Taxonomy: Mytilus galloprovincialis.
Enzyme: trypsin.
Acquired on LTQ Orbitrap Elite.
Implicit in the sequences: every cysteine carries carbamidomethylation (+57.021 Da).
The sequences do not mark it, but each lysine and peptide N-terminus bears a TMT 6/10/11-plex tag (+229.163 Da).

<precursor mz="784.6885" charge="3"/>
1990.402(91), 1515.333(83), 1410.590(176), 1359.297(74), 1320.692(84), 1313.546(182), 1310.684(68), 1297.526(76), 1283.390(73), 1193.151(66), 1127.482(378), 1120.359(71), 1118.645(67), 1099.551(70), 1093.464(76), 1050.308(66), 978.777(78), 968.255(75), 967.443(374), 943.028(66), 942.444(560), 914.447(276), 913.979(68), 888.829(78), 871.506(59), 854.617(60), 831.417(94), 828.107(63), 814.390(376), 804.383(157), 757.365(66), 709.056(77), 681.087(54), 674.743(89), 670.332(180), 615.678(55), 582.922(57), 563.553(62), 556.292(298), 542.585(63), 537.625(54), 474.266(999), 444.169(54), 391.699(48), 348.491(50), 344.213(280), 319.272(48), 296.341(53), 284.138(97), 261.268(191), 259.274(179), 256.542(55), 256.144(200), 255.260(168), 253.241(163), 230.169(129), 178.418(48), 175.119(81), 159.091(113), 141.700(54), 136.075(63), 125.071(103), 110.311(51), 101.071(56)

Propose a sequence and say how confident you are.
{"NPDNSGQPWCYTNDPTTR": 0.99}

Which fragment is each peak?
- imm(Q), 101.071
- imm(Y), 136.075
- imm(W), 159.091
- y1, 175.119
- intact tag, 230.169
- internal PW-CO, 256.144
- internal PW, 284.138
- b1, 344.213
- internal PWC, 444.169
- y4, 474.266
- b3, 556.292
- b4, 670.332
- b5, 757.365
- y7, 804.383
- b6, 814.390
- a7, 914.447
- b7, 942.444
- y8, 967.443
- y9, 1127.482
- y10, 1313.546
- y11, 1410.590

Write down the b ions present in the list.
b1, b3, b4, b5, b6 and b7.

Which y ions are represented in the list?
y1, y4, y7, y8, y9, y10 and y11.